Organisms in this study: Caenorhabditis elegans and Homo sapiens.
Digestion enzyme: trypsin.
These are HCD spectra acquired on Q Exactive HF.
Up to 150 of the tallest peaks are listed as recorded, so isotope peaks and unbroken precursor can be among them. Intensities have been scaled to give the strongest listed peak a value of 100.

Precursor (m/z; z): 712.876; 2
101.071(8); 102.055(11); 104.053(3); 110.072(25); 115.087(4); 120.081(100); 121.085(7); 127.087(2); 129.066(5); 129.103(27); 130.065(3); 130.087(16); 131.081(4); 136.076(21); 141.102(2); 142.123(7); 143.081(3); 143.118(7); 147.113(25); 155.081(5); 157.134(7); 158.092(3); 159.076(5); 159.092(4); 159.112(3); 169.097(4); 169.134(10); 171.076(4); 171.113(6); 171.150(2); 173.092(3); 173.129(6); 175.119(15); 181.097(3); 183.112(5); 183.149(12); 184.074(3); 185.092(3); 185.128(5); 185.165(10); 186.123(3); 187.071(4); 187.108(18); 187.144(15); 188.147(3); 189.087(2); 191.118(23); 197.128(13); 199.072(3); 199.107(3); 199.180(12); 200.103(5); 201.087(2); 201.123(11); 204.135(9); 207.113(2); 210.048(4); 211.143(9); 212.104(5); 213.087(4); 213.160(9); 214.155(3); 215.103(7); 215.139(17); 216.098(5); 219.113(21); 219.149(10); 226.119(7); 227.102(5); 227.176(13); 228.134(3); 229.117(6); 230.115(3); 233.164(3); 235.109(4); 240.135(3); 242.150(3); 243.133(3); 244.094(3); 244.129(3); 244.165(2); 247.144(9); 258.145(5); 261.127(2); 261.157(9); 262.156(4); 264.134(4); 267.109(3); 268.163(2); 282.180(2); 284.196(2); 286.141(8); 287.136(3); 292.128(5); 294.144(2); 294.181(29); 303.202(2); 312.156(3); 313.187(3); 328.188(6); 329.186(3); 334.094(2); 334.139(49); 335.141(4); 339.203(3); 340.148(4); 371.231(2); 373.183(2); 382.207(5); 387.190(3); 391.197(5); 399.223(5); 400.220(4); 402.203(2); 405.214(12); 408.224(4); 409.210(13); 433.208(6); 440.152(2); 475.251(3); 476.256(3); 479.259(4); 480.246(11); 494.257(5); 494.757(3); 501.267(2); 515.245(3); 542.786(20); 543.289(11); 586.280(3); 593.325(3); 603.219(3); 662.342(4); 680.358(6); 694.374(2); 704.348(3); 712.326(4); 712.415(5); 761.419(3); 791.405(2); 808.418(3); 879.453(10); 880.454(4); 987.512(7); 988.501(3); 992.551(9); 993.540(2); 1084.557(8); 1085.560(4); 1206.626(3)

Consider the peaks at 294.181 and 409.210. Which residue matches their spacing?
With a residue mass of 115.027, asparagine (N) with deamidation matches the gap of 115.029.

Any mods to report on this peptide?
Yes, deamidation on N11.

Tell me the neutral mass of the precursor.
Result 1423.737 Da; calc: (m/z − 1.00728) × 2.

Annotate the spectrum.
147.113 y1+, 294.181 y2+, 409.210 y3+, 480.246 y4+, 593.325 y5+, 680.358 y6+, 808.418 y7+, 879.453 y8+, 992.551 y9+, 1206.626 y11+, 219.113 b2+, 334.139 b3+, 433.208 b4+, 129.103 y1-H2O+, 130.087 y1-NH3+, 391.197 y3-H2O+, 662.342 y6-H2O+, 791.405 y7-NH3+, 191.118 a2+, 405.214 a4+, 284.196 int. VLA, 286.141 int. ADV, 287.136 int. AQS, 313.187 int. LAQ, 328.188 int. DVL, 387.190 int. SIAN[Deamidated], 399.223 int. ADVL, 400.220 int. LAQS, 101.071 Imm-Q, 120.081 Imm-F, 121.085 Imm-F isotope, 335.141 b3+ isotope, 880.454 y8+ isotope

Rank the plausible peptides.
FADVLAQSIAN[Deamidated]FK
Reliability: 90%

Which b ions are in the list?
b2, b3 and b4.

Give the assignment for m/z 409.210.
The signal at m/z 409.210 is annotated y3+: the last 3 residues (NFK), charge 1+.

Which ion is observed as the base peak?
m/z 120.081 is due to Imm-F, that is, the immonium ion of phenylalanine.